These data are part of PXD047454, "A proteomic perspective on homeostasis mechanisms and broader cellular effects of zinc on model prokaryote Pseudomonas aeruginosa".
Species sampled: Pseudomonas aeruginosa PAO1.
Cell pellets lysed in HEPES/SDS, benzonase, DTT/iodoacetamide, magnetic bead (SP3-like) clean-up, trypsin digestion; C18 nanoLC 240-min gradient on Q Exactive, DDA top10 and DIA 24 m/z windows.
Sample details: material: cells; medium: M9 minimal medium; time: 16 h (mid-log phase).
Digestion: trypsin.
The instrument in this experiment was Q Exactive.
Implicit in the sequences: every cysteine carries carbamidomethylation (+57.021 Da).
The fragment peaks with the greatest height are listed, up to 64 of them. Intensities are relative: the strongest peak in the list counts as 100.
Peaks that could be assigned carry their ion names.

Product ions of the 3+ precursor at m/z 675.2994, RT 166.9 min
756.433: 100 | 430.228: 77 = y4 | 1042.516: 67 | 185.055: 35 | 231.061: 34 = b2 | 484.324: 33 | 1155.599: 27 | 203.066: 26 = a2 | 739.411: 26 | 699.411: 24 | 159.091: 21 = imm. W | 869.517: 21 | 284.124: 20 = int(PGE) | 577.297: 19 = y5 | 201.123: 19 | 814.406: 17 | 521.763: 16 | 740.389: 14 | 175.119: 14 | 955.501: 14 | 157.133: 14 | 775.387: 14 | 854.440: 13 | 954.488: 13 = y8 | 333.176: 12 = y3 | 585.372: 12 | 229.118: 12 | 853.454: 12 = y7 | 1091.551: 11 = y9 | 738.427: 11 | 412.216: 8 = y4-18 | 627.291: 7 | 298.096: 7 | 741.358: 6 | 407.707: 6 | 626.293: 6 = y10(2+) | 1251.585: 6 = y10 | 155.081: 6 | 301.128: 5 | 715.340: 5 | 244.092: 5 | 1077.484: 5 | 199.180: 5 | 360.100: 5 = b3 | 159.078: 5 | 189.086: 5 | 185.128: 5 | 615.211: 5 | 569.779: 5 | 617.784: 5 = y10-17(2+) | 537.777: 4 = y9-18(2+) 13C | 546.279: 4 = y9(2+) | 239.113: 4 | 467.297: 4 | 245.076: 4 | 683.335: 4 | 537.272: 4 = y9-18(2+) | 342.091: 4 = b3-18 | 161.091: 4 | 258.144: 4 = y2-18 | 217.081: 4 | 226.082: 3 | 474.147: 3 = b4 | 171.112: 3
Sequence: DDENWLCHTLYFPGEK
Certainty: almost certain
Molecular formula: C91H126N22O29S; Calculated monoisotopic mass: 2022.8782 Da; Error: -0.9 ppm; Matched intensity: 33%; Taxon: Pseudomonas aeruginosa; Residues whose order the peaks leave open: W5-L6, L10-Y11, G14-K16